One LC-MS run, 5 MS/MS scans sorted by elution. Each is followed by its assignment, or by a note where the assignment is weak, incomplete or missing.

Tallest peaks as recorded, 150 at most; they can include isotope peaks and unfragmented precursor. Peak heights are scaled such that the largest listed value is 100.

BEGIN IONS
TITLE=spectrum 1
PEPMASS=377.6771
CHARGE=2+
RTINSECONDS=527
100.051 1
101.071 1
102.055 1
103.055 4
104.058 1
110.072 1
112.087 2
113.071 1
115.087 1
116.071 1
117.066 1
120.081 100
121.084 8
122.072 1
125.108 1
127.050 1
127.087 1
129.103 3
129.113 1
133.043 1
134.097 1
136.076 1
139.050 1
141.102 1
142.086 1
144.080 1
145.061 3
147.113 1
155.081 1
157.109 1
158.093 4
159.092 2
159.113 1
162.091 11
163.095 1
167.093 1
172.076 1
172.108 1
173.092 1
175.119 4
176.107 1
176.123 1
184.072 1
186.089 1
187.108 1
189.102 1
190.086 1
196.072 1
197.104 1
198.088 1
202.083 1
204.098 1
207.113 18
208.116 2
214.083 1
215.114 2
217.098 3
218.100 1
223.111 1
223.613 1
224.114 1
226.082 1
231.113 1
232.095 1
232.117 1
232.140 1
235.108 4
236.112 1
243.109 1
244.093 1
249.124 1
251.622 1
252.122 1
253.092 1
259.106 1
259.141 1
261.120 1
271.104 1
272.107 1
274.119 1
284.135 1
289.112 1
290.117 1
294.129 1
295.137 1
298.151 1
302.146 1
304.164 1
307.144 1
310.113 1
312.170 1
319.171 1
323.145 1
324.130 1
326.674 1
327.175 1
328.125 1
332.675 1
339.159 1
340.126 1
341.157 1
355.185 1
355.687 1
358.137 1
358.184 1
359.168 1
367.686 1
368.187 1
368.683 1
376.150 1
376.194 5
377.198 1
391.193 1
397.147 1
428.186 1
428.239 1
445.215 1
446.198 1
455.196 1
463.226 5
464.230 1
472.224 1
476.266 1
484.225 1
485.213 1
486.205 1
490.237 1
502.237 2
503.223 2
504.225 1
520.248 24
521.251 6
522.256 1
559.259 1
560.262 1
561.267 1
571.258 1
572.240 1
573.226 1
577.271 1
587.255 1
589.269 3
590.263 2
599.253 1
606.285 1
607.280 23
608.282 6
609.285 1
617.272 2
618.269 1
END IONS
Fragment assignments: 112.087 -> imm(R-NH3), 117.066 -> internal SG-CO, 120.081 -> imm(F), 121.084 -> imm(F) isotope, 127.050 -> internal SG-H2O, 129.113 -> imm(R), 145.061 -> internal SG, 157.109 -> y1-H2O, 158.093 -> y1-NH3, 175.119 -> y1, 176.123 -> y1 isotope, 184.072 -> internal GSG-H2O, 202.083 -> internal GSG, 207.113 -> a2, 208.116 -> a2 isotope, 214.083 -> internal SGS-H2O, 215.114 -> y2-NH3, 217.098 -> b2-H2O, 218.100 -> b2-H2O isotope, 223.111 -> y5-H2O^2+, 223.613 -> y5-H2O^2+ isotope, 232.095 -> internal SGS, 232.140 -> y2, 235.108 -> b2, 236.112 -> b2 isotope, 251.622 -> y6-H2O^2+, 252.122 -> y6-H2O^2+ isotope, 274.119 -> b3-H2O, 289.112 -> internal SGSG, 290.117 -> internal SGSG isotope, 295.137 -> y7-H2O^2+, 302.146 -> y3-NH3, 319.171 -> y3, 358.184 -> y4-H2O, 359.168 -> y4-NH3, 445.215 -> y5-H2O, 446.198 -> y5-NH3, 463.226 -> y5, 464.230 -> y5 isotope, 502.237 -> y6-H2O, 503.223 -> y6-NH3, 504.225 -> y6-NH3 isotope, 520.248 -> y6, 521.251 -> y6 isotope, 522.256 -> y6 2nd isotope, 589.269 -> y7-H2O, 607.280 -> y7, 608.282 -> y7 isotope, 609.285 -> y7 2nd isotope
Top hit: FSGSGSGR
Conf.: secure
Mass error: -1.2 ppm
Precursor neutral mass: 753.340 Da

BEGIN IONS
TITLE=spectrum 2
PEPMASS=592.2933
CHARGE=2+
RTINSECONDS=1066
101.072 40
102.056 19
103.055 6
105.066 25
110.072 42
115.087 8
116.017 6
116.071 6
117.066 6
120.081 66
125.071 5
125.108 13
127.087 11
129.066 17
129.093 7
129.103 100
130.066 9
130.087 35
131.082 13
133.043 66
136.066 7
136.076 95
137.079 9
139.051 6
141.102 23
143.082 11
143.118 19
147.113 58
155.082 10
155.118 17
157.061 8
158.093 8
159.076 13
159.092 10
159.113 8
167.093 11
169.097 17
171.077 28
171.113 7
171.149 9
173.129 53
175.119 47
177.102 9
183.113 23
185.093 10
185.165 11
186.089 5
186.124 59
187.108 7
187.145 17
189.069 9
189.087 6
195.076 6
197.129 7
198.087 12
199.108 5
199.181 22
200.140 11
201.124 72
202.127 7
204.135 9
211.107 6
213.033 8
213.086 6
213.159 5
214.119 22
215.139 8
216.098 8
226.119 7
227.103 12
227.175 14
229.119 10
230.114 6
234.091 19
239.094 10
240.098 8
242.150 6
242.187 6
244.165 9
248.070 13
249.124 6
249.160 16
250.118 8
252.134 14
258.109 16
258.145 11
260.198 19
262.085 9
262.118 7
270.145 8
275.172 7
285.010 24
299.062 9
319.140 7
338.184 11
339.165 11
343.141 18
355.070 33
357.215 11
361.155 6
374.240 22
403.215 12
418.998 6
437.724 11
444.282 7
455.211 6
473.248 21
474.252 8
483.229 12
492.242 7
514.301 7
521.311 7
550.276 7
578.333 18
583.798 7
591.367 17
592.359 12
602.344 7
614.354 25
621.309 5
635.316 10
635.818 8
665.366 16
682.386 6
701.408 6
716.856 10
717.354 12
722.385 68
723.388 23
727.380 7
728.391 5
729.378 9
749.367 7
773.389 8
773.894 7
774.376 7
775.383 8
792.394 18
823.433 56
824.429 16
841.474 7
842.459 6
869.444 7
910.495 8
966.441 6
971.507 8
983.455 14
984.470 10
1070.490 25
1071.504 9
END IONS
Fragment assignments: 120.081 -> imm(F), 129.103 -> y1-H2O, 130.087 -> y1-NH3, 133.043 -> imm(C(cam)), 147.113 -> y1, 173.129 -> a2, 183.113 -> b2-H2O, 201.124 -> b2, 202.127 -> b2 isotope, 242.187 -> y2-H2O, 260.198 -> y2, 319.140 -> internal GFN, 343.141 -> b3-H2O, 357.215 -> y3-NH3, 361.155 -> b3, 374.240 -> y3, 403.215 -> y8-H2O^2+, 483.229 -> y9-H2O^2+, 492.242 -> y9^2+, 521.311 -> y4, 578.333 -> y5, 665.366 -> y6, 722.385 -> y7, 723.388 -> y7 isotope, 823.433 -> y8, 824.429 -> y8 isotope, 966.441 -> y9-NH3, 983.455 -> y9, 1070.490 -> y10
Top hit: LSC[+57.0215]TGSGFNIK
Conf.: secure
Mass error: +1.5 ppm
Precursor neutral mass: 1182.572 Da

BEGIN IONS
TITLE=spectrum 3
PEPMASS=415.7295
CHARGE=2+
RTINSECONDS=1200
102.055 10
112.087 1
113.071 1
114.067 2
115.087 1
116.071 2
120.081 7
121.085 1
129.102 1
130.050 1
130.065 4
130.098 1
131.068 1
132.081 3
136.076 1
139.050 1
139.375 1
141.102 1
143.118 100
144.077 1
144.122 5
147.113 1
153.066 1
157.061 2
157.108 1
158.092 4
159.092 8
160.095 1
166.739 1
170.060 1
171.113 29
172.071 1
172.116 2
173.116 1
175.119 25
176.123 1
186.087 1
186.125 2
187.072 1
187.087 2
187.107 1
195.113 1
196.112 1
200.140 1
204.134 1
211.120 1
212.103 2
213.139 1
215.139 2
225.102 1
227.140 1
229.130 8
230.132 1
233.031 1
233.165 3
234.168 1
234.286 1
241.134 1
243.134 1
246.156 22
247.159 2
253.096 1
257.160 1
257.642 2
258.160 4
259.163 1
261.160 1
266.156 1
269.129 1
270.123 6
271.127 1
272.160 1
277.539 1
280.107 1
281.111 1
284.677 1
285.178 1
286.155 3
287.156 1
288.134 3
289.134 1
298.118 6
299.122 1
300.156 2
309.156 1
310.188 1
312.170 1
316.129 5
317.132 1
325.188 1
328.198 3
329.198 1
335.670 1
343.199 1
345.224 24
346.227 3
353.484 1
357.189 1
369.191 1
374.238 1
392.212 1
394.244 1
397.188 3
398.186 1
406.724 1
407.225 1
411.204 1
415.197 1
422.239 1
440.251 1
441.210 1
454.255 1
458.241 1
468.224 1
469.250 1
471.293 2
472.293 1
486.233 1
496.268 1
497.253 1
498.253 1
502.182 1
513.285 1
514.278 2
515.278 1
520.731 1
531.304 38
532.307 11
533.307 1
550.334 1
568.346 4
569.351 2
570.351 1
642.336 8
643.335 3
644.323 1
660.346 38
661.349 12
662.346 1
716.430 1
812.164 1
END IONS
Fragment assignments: 102.055 -> imm(E), 112.087 -> imm(R-NH3), 143.118 -> a2, 144.122 -> a2 isotope, 157.108 -> y1-H2O, 158.092 -> y1-NH3, 159.092 -> imm(W), 160.095 -> imm(W) isotope, 171.113 -> b2, 172.116 -> b2 isotope, 175.119 -> y1, 176.123 -> y1 isotope, 215.139 -> internal LE-CO, 229.130 -> y2-NH3, 230.132 -> y2-NH3 isotope, 243.134 -> internal LE, 246.156 -> y2, 247.159 -> y2 isotope, 257.642 -> y4-NH3^2+, 258.160 -> internal WV-CO, 259.163 -> internal WV-CO isotope, 266.156 -> y4^2+, 272.160 -> a3, 286.155 -> internal WV, 287.156 -> internal WV isotope, 288.134 -> internal EW-CO, 289.134 -> internal EW-CO isotope, 298.118 -> internal EW-H2O, 299.122 -> internal EW-H2O isotope, 300.156 -> b3, 316.129 -> internal EW, 317.132 -> internal EW isotope, 328.198 -> y3-NH3, 329.198 -> y3-NH3 isotope, 345.224 -> y3, 346.227 -> y3 isotope, 357.189 -> internal WVA, 397.188 -> internal EWV-H2O, 406.724 -> parent-H2O^2+, 407.225 -> parent-H2O^2+ isotope, 415.197 -> internal EWV, 458.241 -> a4, 468.224 -> b4-H2O, 486.233 -> b4, 514.278 -> y4-NH3, 515.278 -> y4-NH3 isotope, 531.304 -> y4, 532.307 -> y4 isotope, 533.307 -> y4 2nd isotope, 642.336 -> y5-H2O, 643.335 -> y5-H2O isotope, 660.346 -> y5, 661.349 -> y5 isotope, 662.346 -> y5 2nd isotope
Top hit: GLEWVAR
Conf.: favoured
Precursor neutral mass: 829.444 Da

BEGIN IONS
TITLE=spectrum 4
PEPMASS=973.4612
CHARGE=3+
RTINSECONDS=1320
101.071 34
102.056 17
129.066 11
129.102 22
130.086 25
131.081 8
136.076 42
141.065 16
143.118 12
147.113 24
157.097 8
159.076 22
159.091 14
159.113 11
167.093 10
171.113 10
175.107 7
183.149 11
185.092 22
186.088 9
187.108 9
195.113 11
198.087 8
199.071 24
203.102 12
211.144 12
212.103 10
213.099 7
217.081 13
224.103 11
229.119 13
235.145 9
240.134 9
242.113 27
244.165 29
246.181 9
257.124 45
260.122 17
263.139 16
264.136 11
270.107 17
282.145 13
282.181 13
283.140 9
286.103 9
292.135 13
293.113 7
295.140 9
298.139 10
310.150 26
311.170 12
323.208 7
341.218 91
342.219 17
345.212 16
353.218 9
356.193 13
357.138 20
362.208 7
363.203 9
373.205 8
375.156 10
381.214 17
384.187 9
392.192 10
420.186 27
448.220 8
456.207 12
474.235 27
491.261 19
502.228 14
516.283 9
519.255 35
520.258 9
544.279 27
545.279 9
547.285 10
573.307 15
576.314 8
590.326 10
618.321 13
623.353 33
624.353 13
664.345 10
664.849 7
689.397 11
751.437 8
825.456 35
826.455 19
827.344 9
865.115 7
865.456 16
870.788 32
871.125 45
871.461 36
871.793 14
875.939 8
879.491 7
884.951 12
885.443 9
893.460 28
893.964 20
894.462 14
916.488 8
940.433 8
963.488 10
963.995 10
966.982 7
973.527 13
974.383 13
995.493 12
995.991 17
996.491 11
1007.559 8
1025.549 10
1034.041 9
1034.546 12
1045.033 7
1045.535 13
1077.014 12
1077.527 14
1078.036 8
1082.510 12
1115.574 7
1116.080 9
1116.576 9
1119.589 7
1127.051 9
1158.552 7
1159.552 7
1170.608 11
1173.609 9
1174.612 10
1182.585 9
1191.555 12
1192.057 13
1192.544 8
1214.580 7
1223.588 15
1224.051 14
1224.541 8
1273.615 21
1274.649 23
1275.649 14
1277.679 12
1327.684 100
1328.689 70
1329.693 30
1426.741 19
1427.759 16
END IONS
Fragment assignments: 101.071 -> imm(Q), 102.056 -> imm(E), 129.102 -> y1-H2O, 130.086 -> y1-NH3, 131.081 -> a2, 136.076 -> imm(Y), 141.065 -> b2-H2O, 147.113 -> y1, 159.076 -> b2, 159.091 -> imm(W), 171.113 -> y3^2+, 235.145 -> y4^2+, 244.165 -> y2, 260.122 -> a3, 270.107 -> b3-H2O, 283.140 -> internal PGQ, 323.208 -> y3-H2O, 341.218 -> y3, 342.219 -> y3 isotope, 357.138 -> b4-H2O, 375.156 -> b4, 420.186 -> internal YQQ, 456.207 -> b5-H2O, 623.353 -> y6, 624.353 -> y6 isotope, 751.437 -> y7, 879.491 -> y8, 966.982 -> y16^2+, 995.493 -> y17^2+, 995.991 -> y17^2+ isotope, 996.491 -> y17^2+ 2nd isotope, 1007.559 -> y9, 1045.033 -> y18-CH4SO^2+, 1045.535 -> y18-CH4SO^2+ isotope, 1077.014 -> y18^2+, 1158.552 -> y19^2+, 1214.580 -> y20-NH3^2+
Top hit: ASESVEYYGTSLM[+15.9949]QWYQQKPGQPPK
Conf.: probable
Mass error: +0.9 ppm
Precursor neutral mass: 2917.362 Da

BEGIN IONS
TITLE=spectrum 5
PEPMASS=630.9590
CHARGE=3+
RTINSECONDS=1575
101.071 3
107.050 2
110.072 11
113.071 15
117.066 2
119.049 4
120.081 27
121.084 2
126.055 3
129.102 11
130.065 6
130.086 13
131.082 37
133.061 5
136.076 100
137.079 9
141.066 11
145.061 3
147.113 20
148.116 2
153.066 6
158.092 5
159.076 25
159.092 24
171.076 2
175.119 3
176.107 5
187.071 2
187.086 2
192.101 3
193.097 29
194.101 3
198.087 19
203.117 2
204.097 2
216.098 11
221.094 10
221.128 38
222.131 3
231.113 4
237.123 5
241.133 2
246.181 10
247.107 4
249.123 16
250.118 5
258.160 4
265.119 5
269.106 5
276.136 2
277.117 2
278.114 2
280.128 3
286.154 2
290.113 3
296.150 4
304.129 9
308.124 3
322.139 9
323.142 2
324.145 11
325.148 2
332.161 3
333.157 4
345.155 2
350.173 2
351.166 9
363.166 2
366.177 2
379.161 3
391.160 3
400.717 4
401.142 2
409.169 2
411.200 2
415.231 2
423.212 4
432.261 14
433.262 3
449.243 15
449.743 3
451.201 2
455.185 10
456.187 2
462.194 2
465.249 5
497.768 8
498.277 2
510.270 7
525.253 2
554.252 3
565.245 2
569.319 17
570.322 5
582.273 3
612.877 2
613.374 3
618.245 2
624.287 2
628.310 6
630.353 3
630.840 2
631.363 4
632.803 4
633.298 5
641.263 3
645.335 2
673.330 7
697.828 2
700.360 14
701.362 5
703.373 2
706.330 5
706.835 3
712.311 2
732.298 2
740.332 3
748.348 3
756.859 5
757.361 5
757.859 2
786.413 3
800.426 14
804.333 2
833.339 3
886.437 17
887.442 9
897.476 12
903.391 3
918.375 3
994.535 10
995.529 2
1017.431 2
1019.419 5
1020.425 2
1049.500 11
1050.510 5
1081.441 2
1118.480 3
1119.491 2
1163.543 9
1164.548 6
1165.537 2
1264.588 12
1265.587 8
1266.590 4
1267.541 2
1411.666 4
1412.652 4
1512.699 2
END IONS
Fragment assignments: 110.072 -> imm(H), 117.066 -> internal SG-CO, 120.081 -> imm(F), 121.084 -> imm(F) isotope, 129.102 -> y1-H2O, 130.086 -> y1-NH3, 131.082 -> a2, 136.076 -> imm(Y), 137.079 -> imm(Y) isotope, 141.066 -> b2-H2O, 145.061 -> internal SG, 147.113 -> y1, 148.116 -> y1 isotope, 159.076 -> b2, 159.092 -> imm(W), 193.097 -> internal GY-CO, 194.101 -> internal GY-CO isotope, 198.087 -> b3-H2O, 216.098 -> b3, 221.094 -> internal GY, 221.128 -> internal TF-CO, 222.131 -> internal TF-CO isotope, 231.113 -> internal TF-H2O, 237.123 -> internal YT-CO, 246.181 -> y2, 247.107 -> internal YT-H2O, 249.123 -> internal TF, 250.118 -> internal NY-CO, 258.160 -> internal WV-CO, 265.119 -> internal YT, 269.106 -> internal MH, 278.114 -> internal NY, 286.154 -> internal WV, 290.113 -> internal SGY-H2O, 296.150 -> internal HW-CO, 304.129 -> internal GYT-H2O, 308.124 -> internal SGY, 322.139 -> internal GYT, 323.142 -> internal GYT isotope, 324.145 -> internal HW, 325.148 -> internal HW isotope, 332.161 -> internal TFT-H2O, 345.155 -> internal FTN-H2O, 350.173 -> internal TFT, 351.166 -> a4, 363.166 -> internal FTN, 379.161 -> b4, 409.169 -> internal SGYT, 415.231 -> y3-NH3, 423.212 -> internal HWV, 432.261 -> y3, 433.262 -> y3 isotope, 455.185 -> internal WMH, 456.187 -> internal WMH isotope, 462.194 -> b5-H2O, 525.253 -> y7^2+, 554.252 -> internal MHWV, 569.319 -> y4, 570.322 -> y4 isotope, 582.273 -> y8^2+, 618.245 -> internal YWMH, 624.287 -> y9-NH3^2+, 632.803 -> y9^2+, 641.263 -> internal WMHW, 700.360 -> y5, 701.362 -> y5 isotope, 706.330 -> y10^2+, 706.835 -> y10^2+ isotope, 748.348 -> y11-NH3^2+, 756.859 -> y11^2+, 757.361 -> y11^2+ isotope, 757.859 -> y11^2+ 2nd isotope, 886.437 -> y6, 887.442 -> y6 isotope, 1049.500 -> y7, 1050.510 -> y7 isotope, 1163.543 -> y8, 1164.548 -> y8 isotope, 1264.588 -> y9, 1265.587 -> y9 isotope, 1266.590 -> y9 2nd isotope, 1411.666 -> y10, 1512.699 -> y11
Top hit: ASGYTFTNYWMHWVK
Conf.: secure
Mass error: -0.4 ppm
Precursor neutral mass: 1889.855 Da

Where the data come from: Proteins were subjected to digestion with trypsin. Which instrument and fragmentation? Q Exactive HF and HCD.